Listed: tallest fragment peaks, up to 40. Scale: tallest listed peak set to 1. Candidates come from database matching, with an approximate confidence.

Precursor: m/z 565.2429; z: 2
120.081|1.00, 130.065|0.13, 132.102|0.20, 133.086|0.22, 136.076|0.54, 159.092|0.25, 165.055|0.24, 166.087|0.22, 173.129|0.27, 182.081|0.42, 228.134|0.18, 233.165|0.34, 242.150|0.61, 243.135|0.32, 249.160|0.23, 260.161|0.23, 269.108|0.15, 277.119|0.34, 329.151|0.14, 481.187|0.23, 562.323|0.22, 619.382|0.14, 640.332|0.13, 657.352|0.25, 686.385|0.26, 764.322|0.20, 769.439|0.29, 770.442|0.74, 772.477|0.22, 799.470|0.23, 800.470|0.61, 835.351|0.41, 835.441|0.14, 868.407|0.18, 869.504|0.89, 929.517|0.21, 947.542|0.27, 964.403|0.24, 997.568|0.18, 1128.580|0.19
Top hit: HMPDPWAEF - firm
Mods: none
Theoretical neutral mass: 1128.4699 Da
Mass error: +1.2 ppm
From protein: Eukaryotic elongation factor 2 kinase (EEF2K, O00418)
Taxon: Homo sapiens
Order not shown by the fragments: H1-M2, P3-D4, P5-W6
Fragment matches: Imm-F (120.081), Imm-W (159.092), y1 (166.087), b2 (269.108), y2-H2O (277.119), b4 (481.187), b6 (764.322), b7 (835.351), b8 (964.403)

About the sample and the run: Source organism: Homo sapiens. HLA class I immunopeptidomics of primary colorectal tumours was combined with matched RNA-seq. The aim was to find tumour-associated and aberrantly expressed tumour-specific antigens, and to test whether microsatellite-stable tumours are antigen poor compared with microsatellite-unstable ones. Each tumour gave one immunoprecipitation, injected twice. The sample: material: primary tumor tissue (colon); clinical group: colorectal adenocarcinoma; extract: HLA class I peptides (W6/32 immunoprecipitation). The samples were not digested with a protease. Instrument: Orbitrap Ascend.